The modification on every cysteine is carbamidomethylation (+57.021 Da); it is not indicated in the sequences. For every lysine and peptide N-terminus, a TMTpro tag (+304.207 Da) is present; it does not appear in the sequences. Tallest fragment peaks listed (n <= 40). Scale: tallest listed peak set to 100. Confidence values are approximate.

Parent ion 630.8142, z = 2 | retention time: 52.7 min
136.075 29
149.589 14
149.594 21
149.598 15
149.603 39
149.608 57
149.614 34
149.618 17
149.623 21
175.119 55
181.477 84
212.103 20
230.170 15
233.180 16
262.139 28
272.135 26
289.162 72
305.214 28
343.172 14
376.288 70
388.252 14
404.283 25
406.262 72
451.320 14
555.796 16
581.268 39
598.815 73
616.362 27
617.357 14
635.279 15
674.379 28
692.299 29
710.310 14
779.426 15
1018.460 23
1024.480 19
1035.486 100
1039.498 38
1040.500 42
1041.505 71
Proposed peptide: VM[Oxidation]EYENR
Probability correct: 0.99
Matched intensity: 37% | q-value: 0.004 | Order taken from the database: Y4-E5
Matched peaks: immonium Y at 136.075, y1 at 175.119, y2-NH3 at 272.135, y2 at 289.162, intact tag at 305.214, a1 at 376.288, b1 at 404.283, y4 at 581.268, p-CH4SO++ at 598.815, b3-CH4SO at 616.362, y5-H2O at 692.299, y5 at 710.310, b4-CH4SO at 779.426

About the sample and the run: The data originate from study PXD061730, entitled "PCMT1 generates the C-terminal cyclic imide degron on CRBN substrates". The study's record names Homo sapiens and Mus musculus. The sample: run type: fraction series; material: hippocampus; tmt channels: wild type and Crbn knockout mice (4 each); fraction: 14. Protease used: trypsin. Fragmentation: HCD; instrument: Orbitrap Eclipse.